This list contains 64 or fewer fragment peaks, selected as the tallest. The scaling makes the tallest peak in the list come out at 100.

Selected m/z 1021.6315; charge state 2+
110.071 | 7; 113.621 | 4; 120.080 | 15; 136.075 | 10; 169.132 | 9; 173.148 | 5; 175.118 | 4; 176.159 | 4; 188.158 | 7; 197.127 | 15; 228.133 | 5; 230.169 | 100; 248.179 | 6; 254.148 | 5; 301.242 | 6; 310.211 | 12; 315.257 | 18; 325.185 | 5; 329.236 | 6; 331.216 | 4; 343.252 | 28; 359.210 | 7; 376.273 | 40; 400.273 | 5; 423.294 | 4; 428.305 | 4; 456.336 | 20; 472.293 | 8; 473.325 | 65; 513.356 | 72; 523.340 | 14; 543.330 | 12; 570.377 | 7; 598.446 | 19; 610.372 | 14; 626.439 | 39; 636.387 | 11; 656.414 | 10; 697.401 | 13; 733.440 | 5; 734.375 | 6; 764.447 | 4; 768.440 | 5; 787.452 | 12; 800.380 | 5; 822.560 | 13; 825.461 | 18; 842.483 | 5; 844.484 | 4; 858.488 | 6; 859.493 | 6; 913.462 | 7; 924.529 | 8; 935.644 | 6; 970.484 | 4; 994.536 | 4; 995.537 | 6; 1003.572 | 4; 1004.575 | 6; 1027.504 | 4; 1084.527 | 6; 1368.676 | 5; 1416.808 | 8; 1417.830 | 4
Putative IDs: {"(tmt)-ILGIPVIITEQYPK(tmt)": "99%"}
Mods: a TMT 6/10/11-plex tag on the N-terminus and a TMT 6/10/11-plex tag on K14
Theoretical neutral mass: 2041.2593 Da
Intensity explained: 62%
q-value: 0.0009
Neutral mass: 2041.248 Da
Residues whose order the peaks leave open: P5-V6, T9-E10
Peak labels:
  230.169 cleaved tag
  513.356 b3
  473.325 y2
  376.273 y1
  626.439 b4
  343.252 b1
  456.336 b2
  598.446 a4
  315.257 a1
  197.127 int. PV
  822.560 b6
  310.211 int. IPV
  636.387 y3
  136.075 imm. Y
  169.132 int. PV-CO
  1416.808 y10
  935.644 b7
  423.294 int. IPVI
  994.536 y6
  764.447 y4

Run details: They suggest casein labelled with tandem mass tags (TMT) and measured in four runs, possibly as a method or standard test. The digesting enzyme was trypsin. Note that fragmentation was by HCD.